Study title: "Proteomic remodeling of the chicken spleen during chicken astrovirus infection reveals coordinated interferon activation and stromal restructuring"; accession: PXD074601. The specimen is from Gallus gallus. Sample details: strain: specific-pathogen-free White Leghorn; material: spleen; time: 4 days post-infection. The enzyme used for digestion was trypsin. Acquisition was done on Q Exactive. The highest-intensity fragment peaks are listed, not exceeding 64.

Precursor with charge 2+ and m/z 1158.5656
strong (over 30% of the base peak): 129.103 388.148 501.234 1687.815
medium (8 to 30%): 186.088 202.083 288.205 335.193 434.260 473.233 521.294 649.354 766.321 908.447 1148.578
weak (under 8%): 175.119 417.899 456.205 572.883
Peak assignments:
- 335.193: y3
- 434.260: y4
- 521.294: y5
- 649.354: y6
- 1148.578: y11
- 1687.815: y16
- 908.447: y17++
- 186.088: b2
- 388.148: b4
- 501.234: b5
- 129.103: y1-H2O
- 473.233: a5
- 202.083: internal NS
Best match: ANSDLKPQADQSPSDLQSVSTK
Match confidence: probable
Also possible: none in contention
Molecular formula: C95H158N28O39
Calculated mass: 2315.1241 Da
Explained intensity: 86%
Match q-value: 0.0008